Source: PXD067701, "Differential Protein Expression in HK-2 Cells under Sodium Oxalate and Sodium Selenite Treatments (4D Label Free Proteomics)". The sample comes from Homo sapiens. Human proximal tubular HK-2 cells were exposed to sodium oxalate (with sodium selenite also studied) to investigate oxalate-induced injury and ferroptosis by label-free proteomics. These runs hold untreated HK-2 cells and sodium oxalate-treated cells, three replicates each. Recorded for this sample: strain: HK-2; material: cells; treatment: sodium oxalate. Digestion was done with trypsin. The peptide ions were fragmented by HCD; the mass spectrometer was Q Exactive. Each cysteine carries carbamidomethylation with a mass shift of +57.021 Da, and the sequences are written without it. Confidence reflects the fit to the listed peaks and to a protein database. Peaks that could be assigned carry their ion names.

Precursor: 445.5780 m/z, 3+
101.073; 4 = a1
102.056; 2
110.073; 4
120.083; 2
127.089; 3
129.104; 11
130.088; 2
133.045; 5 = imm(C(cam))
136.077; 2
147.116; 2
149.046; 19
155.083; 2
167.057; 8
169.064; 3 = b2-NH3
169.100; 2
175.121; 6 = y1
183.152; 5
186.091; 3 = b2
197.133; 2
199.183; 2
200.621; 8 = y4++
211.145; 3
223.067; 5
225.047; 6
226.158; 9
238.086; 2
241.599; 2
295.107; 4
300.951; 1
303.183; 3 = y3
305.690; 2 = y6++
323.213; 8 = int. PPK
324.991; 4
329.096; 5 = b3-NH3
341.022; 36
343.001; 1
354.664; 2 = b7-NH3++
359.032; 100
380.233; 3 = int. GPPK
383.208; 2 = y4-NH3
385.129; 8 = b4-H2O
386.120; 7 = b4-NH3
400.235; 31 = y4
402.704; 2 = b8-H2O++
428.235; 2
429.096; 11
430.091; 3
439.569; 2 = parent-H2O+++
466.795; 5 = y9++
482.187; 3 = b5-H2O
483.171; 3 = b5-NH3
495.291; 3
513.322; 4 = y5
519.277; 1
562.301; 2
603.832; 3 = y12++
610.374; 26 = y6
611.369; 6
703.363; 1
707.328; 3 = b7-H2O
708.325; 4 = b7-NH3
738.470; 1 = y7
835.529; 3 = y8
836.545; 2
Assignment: QGCGPPKPLPAGR
Confidence: 0.99
Modified residues: only the fixed ones
Calculated monoisotopic mass: 1333.6925 Da
Error: +14.7 ppm
Matched intensity: 37%
Cleavages seen: 10 of 12
Protein's organism: Homo sapiens
Observed mass: 1333.712 Da
Termini: one end was not made by the enzyme